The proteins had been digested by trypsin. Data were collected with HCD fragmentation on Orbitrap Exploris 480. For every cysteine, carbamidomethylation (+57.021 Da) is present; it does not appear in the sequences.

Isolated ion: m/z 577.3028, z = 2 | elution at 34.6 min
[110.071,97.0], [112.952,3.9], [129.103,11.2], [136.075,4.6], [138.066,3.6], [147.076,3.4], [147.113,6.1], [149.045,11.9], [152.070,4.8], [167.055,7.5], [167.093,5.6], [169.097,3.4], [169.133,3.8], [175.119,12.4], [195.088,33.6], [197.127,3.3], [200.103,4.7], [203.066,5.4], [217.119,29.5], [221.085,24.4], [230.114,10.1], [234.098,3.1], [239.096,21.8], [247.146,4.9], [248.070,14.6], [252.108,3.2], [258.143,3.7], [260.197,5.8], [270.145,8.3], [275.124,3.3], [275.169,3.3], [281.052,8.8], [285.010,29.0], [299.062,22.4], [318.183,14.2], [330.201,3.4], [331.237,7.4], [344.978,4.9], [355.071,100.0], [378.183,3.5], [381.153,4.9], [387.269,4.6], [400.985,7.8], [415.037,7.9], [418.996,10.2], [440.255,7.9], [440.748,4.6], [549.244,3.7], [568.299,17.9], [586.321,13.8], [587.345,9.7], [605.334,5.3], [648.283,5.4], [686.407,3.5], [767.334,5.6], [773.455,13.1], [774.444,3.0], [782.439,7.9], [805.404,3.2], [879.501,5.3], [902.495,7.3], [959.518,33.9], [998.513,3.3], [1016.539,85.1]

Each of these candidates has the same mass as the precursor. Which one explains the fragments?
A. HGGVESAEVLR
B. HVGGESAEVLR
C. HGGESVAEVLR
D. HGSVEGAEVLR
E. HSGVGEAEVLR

It is C, HGGESVAEVLR.

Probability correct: 0.99
Explained peaks: imm(H) = 110.071, y10 = 1016.539, y9 = 959.518, b2 = 195.088, prec-H2O^2+ = 568.299, y7 = 773.455, y1 = 175.119, y5 = 587.345, y8 = 902.495, b8 = 767.334, a2 = 167.093, b4 = 381.153, y3 = 387.269, SVA internal = 258.143, b6-H2O = 549.244, b6-H2O^2+ = 275.124, y10-H2O = 998.513, b3 = 252.108, b3-H2O = 234.098